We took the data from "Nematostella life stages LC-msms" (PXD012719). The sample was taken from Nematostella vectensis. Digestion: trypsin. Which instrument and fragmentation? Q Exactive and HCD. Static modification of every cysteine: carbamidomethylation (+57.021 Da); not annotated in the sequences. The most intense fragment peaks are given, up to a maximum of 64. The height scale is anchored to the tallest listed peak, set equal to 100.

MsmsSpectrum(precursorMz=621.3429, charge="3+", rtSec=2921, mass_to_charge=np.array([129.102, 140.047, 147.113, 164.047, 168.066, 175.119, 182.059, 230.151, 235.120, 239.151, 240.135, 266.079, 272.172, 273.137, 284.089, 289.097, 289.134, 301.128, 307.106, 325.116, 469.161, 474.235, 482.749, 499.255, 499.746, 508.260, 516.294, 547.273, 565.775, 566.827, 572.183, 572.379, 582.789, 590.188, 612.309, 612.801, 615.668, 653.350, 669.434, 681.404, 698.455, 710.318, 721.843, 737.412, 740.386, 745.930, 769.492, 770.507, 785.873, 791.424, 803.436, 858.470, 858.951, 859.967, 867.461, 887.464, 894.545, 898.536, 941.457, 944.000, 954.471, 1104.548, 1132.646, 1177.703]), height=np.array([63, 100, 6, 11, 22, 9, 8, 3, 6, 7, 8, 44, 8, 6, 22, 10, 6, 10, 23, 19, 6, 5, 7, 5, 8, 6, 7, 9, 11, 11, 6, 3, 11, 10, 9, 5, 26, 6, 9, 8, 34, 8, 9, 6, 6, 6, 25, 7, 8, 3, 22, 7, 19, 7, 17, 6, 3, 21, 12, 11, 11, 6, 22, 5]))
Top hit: KQDETKPHEAPVLLTR (99%)
Modified residues: none | Elemental formula: C81H136N24O26 | Calculated monoisotopic mass: 1861.0058 Da | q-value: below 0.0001 | Precursor neutral mass: 1861.007 Da | Residues whose order the peaks leave open: T5-K6, P7-H8, P11-T15
Fragment matches: 175.119 -> y1, 239.151 -> b2-18, 240.135 -> b2-17, 474.235 -> b8-17^2+, 482.749 -> b8^2+, 547.273 -> b9^2+, 566.827 -> y10^2+, 582.789 -> b10^2+, 615.668 -> precursor-17^3+, 681.404 -> y12^2+, 698.455 -> y6, 737.412 -> y13-17^2+, 745.930 -> y13^2+, 769.492 -> y7, 803.436 -> y14^2+, 858.470 -> y15-18^2+, 858.951 -> y15-17^2+, 867.461 -> y15^2+, 898.536 -> y8, 1132.646 -> y10